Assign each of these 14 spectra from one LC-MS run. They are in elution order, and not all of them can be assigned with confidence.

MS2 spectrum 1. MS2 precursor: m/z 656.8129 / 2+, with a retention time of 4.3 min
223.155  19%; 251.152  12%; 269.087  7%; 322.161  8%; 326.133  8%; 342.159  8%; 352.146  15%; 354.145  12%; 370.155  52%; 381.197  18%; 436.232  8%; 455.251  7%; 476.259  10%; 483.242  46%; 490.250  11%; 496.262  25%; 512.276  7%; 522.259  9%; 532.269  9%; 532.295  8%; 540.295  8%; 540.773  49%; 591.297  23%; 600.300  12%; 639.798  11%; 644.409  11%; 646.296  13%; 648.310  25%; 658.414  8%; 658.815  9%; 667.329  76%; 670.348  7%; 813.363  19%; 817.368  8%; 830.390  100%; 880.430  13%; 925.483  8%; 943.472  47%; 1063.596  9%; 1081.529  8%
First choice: MTHLYGNPHSR - 0.99
Peak identities: internal HL-CO at 223.155; internal HL at 251.152; a3 at 342.159; b3-H2O at 352.146; b3 at 370.155; y3-H2O at 381.197; b4 at 483.242; y4 at 496.262; y9²⁺ at 540.773; y10²⁺ at 591.297; b5 at 646.296; p-NH3²⁺ at 648.310; y6 at 667.329; y7-NH3 at 813.363; b7 at 817.368; y7 at 830.390; y8 at 943.472

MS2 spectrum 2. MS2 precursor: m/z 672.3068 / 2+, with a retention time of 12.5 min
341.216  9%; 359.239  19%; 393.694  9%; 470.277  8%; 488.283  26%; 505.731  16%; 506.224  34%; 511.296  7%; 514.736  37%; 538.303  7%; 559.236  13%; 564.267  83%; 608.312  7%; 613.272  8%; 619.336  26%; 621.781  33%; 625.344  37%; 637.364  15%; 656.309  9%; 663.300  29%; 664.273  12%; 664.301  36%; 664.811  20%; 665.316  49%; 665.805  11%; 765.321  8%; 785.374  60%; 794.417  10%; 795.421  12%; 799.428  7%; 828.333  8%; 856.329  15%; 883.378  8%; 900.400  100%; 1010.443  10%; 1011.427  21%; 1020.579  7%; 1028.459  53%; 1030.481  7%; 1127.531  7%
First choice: no peptide assigned

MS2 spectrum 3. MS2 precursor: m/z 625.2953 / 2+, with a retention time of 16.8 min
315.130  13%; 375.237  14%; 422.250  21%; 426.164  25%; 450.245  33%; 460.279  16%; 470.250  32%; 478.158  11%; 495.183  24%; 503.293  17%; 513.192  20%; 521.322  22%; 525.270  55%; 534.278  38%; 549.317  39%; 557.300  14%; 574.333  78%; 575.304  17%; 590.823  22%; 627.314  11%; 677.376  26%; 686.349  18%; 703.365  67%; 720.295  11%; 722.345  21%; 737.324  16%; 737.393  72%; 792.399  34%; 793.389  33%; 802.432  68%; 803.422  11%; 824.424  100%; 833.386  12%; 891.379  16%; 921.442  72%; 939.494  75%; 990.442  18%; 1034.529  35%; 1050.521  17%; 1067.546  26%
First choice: [Glu->pyro-Glu]-EEGQSYAQVTR - 0.70
Peak identities: internal EGQ at 315.130; y3 at 375.237; b4 at 426.164; b5-H2O at 495.183; y4 at 503.293; b5 at 513.192; y5-NH3 at 557.300; y5 at 574.333; y6 at 737.393; y7 at 824.424

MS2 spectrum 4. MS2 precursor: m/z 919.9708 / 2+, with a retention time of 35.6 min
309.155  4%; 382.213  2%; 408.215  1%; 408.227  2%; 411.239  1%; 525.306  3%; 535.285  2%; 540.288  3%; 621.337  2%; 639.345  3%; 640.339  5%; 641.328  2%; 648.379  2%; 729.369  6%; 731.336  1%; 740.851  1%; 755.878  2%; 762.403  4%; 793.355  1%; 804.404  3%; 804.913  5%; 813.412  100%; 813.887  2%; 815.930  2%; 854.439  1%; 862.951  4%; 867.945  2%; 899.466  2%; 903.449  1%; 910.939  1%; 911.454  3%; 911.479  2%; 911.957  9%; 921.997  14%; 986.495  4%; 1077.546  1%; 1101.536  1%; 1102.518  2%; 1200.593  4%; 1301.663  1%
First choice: no reliable match

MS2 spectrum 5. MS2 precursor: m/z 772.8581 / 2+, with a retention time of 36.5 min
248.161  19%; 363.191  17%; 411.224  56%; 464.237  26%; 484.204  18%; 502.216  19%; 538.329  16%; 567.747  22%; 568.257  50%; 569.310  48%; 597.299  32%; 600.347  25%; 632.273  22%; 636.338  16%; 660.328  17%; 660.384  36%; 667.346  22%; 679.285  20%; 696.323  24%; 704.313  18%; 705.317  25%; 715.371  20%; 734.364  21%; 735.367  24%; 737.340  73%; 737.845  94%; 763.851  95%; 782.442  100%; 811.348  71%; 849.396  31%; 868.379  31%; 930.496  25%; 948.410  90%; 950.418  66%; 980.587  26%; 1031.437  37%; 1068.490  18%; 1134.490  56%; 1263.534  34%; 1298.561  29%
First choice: no confident match

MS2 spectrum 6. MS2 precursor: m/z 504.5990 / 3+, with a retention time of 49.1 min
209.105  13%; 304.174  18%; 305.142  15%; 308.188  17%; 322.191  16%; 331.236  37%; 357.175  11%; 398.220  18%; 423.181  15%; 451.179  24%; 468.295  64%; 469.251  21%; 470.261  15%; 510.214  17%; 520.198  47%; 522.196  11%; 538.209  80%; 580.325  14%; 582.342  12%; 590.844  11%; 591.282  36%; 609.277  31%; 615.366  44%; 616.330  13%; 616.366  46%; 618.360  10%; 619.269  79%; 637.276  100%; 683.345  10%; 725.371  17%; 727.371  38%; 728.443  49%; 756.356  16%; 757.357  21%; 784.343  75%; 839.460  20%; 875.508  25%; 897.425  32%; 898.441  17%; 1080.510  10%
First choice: [Glu->pyro-Glu]-EAMHSVFLFHAIK - 0.70
Peak identities: internal HA at 209.105; y5²⁺ at 308.188; internal HAI at 322.191; y3 at 331.236; internal LFH at 398.220; a4 at 423.181; b4 at 451.179; y4 at 468.295; a5 at 510.214; b5-H2O at 520.198; b5 at 538.209; y10-H2O²⁺ at 590.844; b10²⁺ at 591.282; y5 at 615.366; b6-H2O at 619.269; b6 at 637.276; b12²⁺ at 683.345; y6 at 728.443; a7 at 756.356; b7 at 784.343; y7 at 875.508; b8 at 897.425

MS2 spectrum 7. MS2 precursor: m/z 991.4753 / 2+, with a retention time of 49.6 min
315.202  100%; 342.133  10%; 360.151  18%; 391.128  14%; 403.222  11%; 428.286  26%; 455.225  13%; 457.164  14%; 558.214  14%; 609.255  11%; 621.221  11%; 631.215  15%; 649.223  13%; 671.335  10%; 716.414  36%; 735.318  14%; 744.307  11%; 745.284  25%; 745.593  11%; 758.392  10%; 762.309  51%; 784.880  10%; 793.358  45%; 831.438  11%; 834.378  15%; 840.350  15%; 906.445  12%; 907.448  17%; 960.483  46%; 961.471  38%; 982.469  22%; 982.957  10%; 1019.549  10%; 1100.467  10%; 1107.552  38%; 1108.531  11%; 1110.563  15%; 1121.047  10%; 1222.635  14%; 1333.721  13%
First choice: GSNTC[Carbamidomethyl]ELLFEDC[Carbamidomethyl]K[Methyl]VPAK - 0.70
Peak identities: y3 at 315.202; b4 at 360.151; internal TC[Carbamidomethyl]E at 391.128; b6-H2O at 631.215; b6 at 649.223; y6 at 716.414; b7-NH3 at 745.284; b7 at 762.309; y7 at 831.438; b14²⁺ at 834.378; y8 at 960.483; p-H2O²⁺ at 982.469; p-NH3²⁺ at 982.957; y9 at 1107.552; y11 at 1333.721

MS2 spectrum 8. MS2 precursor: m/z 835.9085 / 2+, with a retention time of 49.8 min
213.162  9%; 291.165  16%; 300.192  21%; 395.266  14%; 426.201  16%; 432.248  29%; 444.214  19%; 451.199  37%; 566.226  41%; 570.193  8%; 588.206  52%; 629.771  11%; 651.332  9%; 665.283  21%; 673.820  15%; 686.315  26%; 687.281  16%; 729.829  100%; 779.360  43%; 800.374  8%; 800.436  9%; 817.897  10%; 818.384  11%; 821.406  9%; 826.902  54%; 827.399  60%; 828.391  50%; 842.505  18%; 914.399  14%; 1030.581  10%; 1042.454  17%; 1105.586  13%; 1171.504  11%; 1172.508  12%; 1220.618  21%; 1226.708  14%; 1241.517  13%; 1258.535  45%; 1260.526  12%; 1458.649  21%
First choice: LVSLSEQNLVDC[Carbamidomethyl]SGK, carrying a sodium ion in place of a proton (+21.982 Da) at an undetermined site - 0.90
Peak identities: b2 at 213.162; y3 at 291.165; b3 at 300.192; b4-H2O at 395.266; y4 at 451.199; y5-H2O at 570.193; y5 at 588.206; y11²⁺ at 629.771; y12²⁺ at 686.315; y6 at 687.281; y13²⁺ at 729.829; y14²⁺ at 779.360; p-H2O²⁺ at 826.902; p-NH3²⁺ at 827.399; y8 at 914.399; y9 at 1042.454; y10 at 1171.504; y10 M+1 at 1172.508; b11 at 1220.618; y11-NH3 at 1241.517; y11 at 1258.535; y13 at 1458.649

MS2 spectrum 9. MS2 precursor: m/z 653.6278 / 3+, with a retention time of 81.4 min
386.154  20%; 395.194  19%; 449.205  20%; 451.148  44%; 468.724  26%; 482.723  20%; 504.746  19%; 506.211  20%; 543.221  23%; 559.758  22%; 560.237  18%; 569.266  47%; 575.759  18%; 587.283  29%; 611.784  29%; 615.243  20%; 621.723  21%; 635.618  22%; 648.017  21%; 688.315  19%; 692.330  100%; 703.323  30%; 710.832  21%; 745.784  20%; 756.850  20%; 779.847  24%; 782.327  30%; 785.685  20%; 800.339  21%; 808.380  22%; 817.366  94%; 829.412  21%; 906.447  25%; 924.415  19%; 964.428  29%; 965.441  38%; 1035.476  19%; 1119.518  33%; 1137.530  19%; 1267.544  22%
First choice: KDWSWNFATMLGYDN[Ammonia-loss]K - 0.25
Peak identities: internal LGYD at 449.205; b7²⁺ at 482.723; b9-H2O²⁺ at 559.758; y6 at 692.330; b5 at 703.323; b12-NH3²⁺ at 710.832; b6-NH3 at 800.339; b6 at 817.366; y8 at 924.415; b7 at 964.428; b8 at 1035.476; b10 at 1267.544

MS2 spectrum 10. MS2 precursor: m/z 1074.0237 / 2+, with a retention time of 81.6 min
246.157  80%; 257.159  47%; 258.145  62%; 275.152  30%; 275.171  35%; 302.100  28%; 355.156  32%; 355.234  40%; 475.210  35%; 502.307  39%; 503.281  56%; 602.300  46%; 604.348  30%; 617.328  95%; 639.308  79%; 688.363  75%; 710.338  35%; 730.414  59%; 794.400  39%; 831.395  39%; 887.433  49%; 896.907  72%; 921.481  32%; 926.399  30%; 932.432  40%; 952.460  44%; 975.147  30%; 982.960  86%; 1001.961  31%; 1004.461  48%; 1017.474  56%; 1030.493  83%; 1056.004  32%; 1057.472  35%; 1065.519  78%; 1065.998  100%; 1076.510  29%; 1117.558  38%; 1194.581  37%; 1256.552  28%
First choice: LAVAFDLYDISNDGQIDQK with a sodium ion in place of a proton (+21.982 Da) (unlocalised) - 0.90
Peak identities: y2-H2O at 257.159; y2-NH3 at 258.145; y2 at 275.171; b4 at 355.234; b5 at 502.307; y4 at 503.281; b6 at 617.328; y6 at 688.363; b7 at 730.414; y15²⁺ at 896.907; y16²⁺ at 932.432; y9 at 1004.461; y18²⁺ at 1017.474; b9 at 1030.493; p-NH3²⁺ at 1065.519; y10 at 1117.558

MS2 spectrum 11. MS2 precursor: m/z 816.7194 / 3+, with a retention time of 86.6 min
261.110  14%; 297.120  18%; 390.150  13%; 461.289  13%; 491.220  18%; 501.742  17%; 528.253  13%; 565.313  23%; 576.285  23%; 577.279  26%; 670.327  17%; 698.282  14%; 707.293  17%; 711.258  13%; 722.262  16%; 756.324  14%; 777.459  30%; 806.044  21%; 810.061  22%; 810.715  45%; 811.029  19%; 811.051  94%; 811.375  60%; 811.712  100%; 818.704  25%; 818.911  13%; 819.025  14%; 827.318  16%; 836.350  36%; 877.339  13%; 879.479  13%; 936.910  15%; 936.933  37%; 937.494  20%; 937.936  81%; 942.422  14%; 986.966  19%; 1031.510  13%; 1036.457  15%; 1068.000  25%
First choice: QGQYVPMAIEEQVC[Carbamidomethyl]VIYAGVR with a calcium ion in place of two protons (+37.947 Da); the site is not settled - 0.40
Peak identities: b3-NH3 at 297.120; y5 at 565.313; b5 at 576.285; y7 at 777.459; p-H2O³⁺ at 810.715; p-NH3³⁺ at 811.051; y16²⁺ at 936.933; y8 at 937.494; y18²⁺ at 1068.000

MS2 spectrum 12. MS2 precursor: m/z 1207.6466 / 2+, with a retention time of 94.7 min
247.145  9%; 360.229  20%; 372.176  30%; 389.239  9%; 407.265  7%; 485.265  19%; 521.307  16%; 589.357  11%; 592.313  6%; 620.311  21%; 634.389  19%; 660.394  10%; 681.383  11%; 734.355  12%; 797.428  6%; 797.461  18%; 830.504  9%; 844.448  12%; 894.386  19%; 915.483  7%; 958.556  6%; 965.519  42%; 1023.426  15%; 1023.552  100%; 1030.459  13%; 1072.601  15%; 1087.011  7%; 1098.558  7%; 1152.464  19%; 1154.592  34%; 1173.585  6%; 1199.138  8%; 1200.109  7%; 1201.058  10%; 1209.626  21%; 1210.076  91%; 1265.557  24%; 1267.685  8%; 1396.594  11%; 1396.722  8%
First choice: LEEIPVYAQEAVNQGLASLVE[Methyl]K - 0.85
Peak identities: b3 at 372.176; y3 at 389.239; b4 at 485.265; y5 at 589.357; y6 at 660.394; b6 at 681.383; y8 at 830.504; b7 at 844.448; b8 at 915.483; y9 at 958.556; y18²⁺ at 965.519; y10 at 1072.601; p-NH3²⁺ at 1199.138

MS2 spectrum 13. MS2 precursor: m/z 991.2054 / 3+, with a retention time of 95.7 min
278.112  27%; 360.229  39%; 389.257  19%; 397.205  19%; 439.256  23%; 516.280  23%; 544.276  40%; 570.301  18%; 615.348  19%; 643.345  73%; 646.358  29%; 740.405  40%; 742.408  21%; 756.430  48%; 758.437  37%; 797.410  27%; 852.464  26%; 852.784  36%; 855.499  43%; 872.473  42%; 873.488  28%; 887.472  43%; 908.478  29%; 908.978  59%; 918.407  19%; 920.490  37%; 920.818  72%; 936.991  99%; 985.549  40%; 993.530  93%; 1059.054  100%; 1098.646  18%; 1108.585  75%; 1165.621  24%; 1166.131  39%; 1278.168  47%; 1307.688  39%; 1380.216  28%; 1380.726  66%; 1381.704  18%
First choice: no confident match

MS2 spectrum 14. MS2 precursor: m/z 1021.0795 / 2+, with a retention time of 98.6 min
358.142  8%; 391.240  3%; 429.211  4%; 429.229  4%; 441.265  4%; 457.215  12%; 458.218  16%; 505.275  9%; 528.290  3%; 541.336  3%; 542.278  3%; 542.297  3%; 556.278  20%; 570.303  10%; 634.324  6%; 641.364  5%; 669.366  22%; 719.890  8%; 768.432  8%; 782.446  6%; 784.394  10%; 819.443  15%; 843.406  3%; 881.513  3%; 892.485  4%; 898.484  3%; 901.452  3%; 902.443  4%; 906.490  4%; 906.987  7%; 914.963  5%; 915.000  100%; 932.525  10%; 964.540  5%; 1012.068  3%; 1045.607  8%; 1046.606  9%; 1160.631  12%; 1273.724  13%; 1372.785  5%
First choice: LVPMEVVLDLLK[Carbamidomethyl]ENMIK - 0.75
Peak identities: internal PME at 358.142; y3 at 391.240; internal K[Carbamidomethyl]EN at 429.211; internal VPME at 457.215; y4 at 505.275; internal LLK[Carbamidomethyl]E at 541.336; a5 at 542.297; internal PMEVV at 556.278; b5 at 570.303; y5 at 634.324; b6 at 669.366; b7 at 768.432; y6 at 819.443; b8 at 881.513; y15-NH3²⁺ at 906.490; y15-NH3²⁺ M+1 at 906.987; y15²⁺ at 915.000; y7 at 932.525; y16²⁺ at 964.540; p-H2O²⁺ at 1012.068; y8 at 1045.607; y8 M+1 at 1046.606; y9 at 1160.631; y10 at 1273.724; y11 at 1372.785

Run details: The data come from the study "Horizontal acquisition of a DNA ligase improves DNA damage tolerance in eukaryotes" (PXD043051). Sample origin: Adineta vaga. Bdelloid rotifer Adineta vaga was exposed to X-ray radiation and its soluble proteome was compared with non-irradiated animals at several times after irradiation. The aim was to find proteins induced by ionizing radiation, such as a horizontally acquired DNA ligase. Recorded for this sample: material: whole animal soluble protein extract. The proteins had been digested by trypsin. The measurements were made on timsTOF Pro.